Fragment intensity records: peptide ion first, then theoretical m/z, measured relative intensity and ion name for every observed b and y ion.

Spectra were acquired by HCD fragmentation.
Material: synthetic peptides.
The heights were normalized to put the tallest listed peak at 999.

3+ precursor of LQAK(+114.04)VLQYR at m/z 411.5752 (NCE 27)
175.119 <170> = y1+
233.624 <20> = y3++
242.150 <410> = b2+
278.166 <50> = b4++
290.166 <70> = y4++
313.187 <110> = b3+
327.700 <30> = b5++
338.182 <370> = y2+
460.769 <90> = y6++
466.241 <999> = y3+
496.288 <210> = y7++
555.325 <100> = b4+
579.325 <939> = y4+
654.393 <150> = b5+
678.393 <599> = y5+
767.477 <20> = b6+
920.531 <30> = y6+

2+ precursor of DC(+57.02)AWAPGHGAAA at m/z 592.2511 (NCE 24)
161.092 <70> = y2+
276.065 <440> = b2+
347.102 <659> = b3+
419.204 <20> = y9++
426.210 <40> = y5+
454.722 <30> = y10++
483.231 <40> = y6+
512.209 <60> = b10++
533.181 <220> = b4+
534.738 <20> = y11++
547.727 <80> = b11++
580.284 <999> = y7+
604.218 <290> = b5+
651.321 <769> = y8+
837.400 <470> = y9+
908.437 <340> = y10+
1023.410 <60> = b10+

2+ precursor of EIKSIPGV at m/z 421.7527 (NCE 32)
118.086 <280> = y1+
175.108 <140> = y2+
243.134 <20> = b2+
272.160 <999> = y3+
371.229 <40> = b3+
385.245 <10> = y4+
458.261 <110> = b4+
571.345 <100> = b5+
600.372 <130> = y6+
725.419 <20> = b7+

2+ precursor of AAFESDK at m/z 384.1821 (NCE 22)
143.081 <310> = b2+
147.113 <20> = y1+
262.140 <20> = y2+
290.150 <20> = b3+
313.145 <290> = y5++
348.664 <40> = y6++
349.172 <140> = y3+
478.214 <190> = y4+
625.283 <999> = y5+
696.320 <220> = y6+

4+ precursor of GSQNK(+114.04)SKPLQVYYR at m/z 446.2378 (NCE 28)
145.061 <90> = b2+
175.119 <100> = y1+
251.126 <70> = y3++
300.661 <30> = y4++
338.182 <360> = y2+
394.879 <30> = b10+++
427.902 <60> = b11+++
469.758 <50> = y7++
471.244 <50> = b8++
501.246 <999> = y3+
527.786 <140> = b9++
577.322 <50> = y9++
591.815 <120> = b10++
600.314 <589> = y4+
629.300 <80> = b5+
698.391 <30> = y10++
716.332 <50> = b6+
728.373 <40> = y5+
844.427 <60> = b7+
938.509 <70> = y7+

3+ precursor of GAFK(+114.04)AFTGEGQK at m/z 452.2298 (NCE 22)
129.066 <210> = b2+
147.113 <40> = y1+
259.640 <80> = b4++
275.171 <10> = y2+
276.134 <80> = b3+
295.158 <40> = b5++
310.156 <260> = y6++
332.193 <210> = y3+
368.692 <50> = b6++
383.690 <130> = y7++
419.216 <80> = b7++
461.235 <240> = y4+
518.257 <999> = y5+
540.278 <400> = y9++
589.309 <290> = b5+
613.812 <959> = y10++
619.305 <989> = y6+
649.330 <20> = y11++
736.378 <200> = b6+
766.373 <240> = y7+
837.425 <210> = b7+
894.447 <10> = b8+
1080.511 <10> = b10+

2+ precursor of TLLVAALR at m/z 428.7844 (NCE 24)
175.119 <30> = y1+
215.139 <619> = b2+
288.203 <10> = y2+
321.719 <40> = y6++
328.223 <180> = b3+
359.240 <60> = y3+
427.292 <20> = b4+
430.277 <450> = y4+
529.346 <559> = y5+
642.430 <999> = y6+
755.514 <10> = y7+

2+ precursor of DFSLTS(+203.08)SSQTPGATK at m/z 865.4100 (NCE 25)
248.160 <80> = y2+
263.103 <170> = b2+
350.135 <320> = b3+
463.219 <70> = b4+
473.272 <999> = y5+
564.266 <180> = b5+
574.320 <240> = y6+
702.378 <70> = y7+
789.410 <190> = y8+
876.442 <350> = y9+
1166.554 <160> = y10+
1267.601 <160> = y11+